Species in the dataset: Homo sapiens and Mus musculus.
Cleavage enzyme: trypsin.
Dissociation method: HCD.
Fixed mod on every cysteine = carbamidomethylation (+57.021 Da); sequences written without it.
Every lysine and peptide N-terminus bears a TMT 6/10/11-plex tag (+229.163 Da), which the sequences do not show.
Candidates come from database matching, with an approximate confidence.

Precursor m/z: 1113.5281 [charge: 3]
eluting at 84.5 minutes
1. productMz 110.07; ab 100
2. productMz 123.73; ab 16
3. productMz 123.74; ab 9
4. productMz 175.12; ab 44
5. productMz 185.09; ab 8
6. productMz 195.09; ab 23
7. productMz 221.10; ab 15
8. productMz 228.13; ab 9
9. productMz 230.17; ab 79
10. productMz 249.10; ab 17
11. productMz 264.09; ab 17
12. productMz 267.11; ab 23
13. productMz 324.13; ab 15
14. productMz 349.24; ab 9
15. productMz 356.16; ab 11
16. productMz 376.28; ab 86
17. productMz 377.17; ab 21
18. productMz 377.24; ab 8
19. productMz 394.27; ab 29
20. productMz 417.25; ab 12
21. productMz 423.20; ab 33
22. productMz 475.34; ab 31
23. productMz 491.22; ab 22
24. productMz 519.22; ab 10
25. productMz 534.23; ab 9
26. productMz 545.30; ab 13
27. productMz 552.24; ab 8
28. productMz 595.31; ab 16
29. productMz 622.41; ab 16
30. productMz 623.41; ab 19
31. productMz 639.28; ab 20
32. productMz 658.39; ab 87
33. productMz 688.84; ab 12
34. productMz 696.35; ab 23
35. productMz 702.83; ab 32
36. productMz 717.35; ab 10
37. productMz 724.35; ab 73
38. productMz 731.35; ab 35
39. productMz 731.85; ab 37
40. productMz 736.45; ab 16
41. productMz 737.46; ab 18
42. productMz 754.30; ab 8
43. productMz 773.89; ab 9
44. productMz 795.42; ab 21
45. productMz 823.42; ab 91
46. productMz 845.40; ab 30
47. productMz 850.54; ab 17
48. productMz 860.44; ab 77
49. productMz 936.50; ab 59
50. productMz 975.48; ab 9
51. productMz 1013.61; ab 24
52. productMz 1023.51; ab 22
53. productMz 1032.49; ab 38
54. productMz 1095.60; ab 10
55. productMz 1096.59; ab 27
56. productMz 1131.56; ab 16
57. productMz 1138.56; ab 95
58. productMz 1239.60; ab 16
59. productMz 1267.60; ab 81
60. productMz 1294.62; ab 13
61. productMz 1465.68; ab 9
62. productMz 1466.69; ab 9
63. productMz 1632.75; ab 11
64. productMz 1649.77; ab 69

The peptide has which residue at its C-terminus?
R, that is, arginine.

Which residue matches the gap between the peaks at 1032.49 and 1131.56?
The peaks are 99.07 apart, matching valine (V) with residue mass 99.07.

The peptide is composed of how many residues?
27 residues.

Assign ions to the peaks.
m/z 175.12: y1
m/z 417.25: y3
m/z 545.30: y4
m/z 658.39: y5
m/z 860.44: y7
m/z 975.48: y8
m/z 1032.49: y9
m/z 1131.56: y10
m/z 1294.62: y11
m/z 1465.68: y13
m/z 1649.77: y15
m/z 377.24: b1
m/z 595.31: b2
m/z 724.35: b3
m/z 823.42: b4
m/z 936.50: b5
m/z 1138.56: b7
m/z 1267.60: b8
m/z 702.83: b9++
m/z 731.35: b10++
m/z 845.40: b12++
m/z 1632.75: y15-NH3
m/z 349.24: a1
m/z 696.35: a3
m/z 795.42: a4
m/z 1239.60: a8
m/z 185.09: int(PS)
m/z 195.09: int(HG)
m/z 249.10: int(EH-H2O)
m/z 267.11: int(EH)
m/z 324.13: int(EHG)
m/z 356.16: int(PSGN)
m/z 423.20: int(HGID)
m/z 519.22: int(PSGNY)
m/z 110.07: imm H
m/z 230.17: tag ion
m/z 731.85: b10++ isotope
m/z 1466.69: y13 isotope

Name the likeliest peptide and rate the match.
{"FW(+31.99)EVISDEHGIDPSGNYVGDSDLQLER": "probable, 90%"}

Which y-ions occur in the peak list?
y1, y3, y4, y5, y7, y8, y9, y10, y11, y13 and y15.

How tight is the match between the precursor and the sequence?
The error is +1.4 ppm relative to the theoretical m/z of 1113.5265.